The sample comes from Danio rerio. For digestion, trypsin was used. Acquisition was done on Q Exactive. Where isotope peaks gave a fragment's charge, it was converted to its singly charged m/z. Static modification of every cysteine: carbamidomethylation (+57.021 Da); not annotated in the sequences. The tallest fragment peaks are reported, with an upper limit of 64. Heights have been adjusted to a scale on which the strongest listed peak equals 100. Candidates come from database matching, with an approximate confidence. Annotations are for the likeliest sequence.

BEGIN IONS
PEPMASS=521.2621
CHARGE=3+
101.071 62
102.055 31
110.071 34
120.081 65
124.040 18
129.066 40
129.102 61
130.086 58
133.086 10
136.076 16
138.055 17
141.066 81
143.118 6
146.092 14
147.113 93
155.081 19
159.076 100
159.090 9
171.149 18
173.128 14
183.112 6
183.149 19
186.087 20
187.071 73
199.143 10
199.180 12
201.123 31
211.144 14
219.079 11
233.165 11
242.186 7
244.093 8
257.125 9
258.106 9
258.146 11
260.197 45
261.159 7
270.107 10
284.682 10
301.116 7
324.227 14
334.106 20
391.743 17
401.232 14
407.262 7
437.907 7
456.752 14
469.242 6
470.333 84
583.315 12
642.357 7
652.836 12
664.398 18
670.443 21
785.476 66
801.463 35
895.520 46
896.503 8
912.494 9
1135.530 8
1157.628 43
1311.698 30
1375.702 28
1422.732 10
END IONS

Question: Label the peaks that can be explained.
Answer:
ion	m/z
y1 +K	147.113
y2 +L	260.197
y3 +F	407.262
y6 +GSL	664.398
y7 +H	801.463
y7^2+	401.232
y10 +DLQ	1157.628
y11^2+ +M[Oxidation]	652.836
y12 +A	1375.702
b2 +GE	187.071
b3 +A	258.106
y1-H2O	129.102
y1-NH3	130.086
y2-H2O	242.186
y8-NH3	912.494
y8-NH3^2+	456.752
y12-CH4SO	1311.698
a2	159.076
internal-SL-CO	173.128
internal-SL-H2O	183.112
internal-SL	201.123
internal-AM[Oxidation]	219.079
internal-LF-CO	233.165
internal-GSL	258.146
internal-LF	261.159
internal-AM[Oxidation]D	334.106
imm. Q	101.071
imm. E	102.055
imm. H	110.071
imm. F	120.081

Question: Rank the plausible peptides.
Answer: GEAM[Oxidation]DLQHGSLFLK
Conf.: almost certain
Other possibilities: none close

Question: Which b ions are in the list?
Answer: b2 and b3.